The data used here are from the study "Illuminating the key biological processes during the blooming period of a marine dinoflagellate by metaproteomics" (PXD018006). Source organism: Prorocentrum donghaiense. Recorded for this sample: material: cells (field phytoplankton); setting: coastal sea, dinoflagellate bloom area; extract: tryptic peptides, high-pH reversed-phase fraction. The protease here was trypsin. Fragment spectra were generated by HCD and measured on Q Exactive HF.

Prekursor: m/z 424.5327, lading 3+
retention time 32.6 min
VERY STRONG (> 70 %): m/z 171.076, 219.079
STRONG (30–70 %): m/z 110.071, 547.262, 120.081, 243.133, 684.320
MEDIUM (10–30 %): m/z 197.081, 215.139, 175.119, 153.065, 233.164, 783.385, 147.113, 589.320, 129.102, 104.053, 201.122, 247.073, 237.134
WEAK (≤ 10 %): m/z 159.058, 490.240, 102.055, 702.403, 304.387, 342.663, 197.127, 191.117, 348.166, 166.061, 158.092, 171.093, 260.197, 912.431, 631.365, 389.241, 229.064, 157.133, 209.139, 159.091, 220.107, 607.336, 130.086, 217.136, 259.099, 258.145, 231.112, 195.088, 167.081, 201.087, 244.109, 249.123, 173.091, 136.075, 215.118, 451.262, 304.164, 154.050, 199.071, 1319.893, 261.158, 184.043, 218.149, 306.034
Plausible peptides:
- DMLEVHGWER: very high, 99%
Share of listed intensity explained: 52%; Bond coverage: 8 of 9; Neutral mass: 1270.576 Da
Assignments: 102.055 Imm-E; 104.053 Imm-M; 110.071 Imm-H; 158.092 y1-NH3; 159.091 Imm-W; 175.119 y1; 195.088 internal-HG; 209.139 internal-VH-CO; 215.139 internal-LE-CO; 219.079 a2; 229.064 b2-H2O; 237.134 internal-VH; 243.133 internal-LE; 244.109 internal-GW; 247.073 b2; 304.164 y2; 342.663 y5 2+; 490.240 y3; 547.262 y4; 684.320 y5; 783.385 y6; 912.431 y7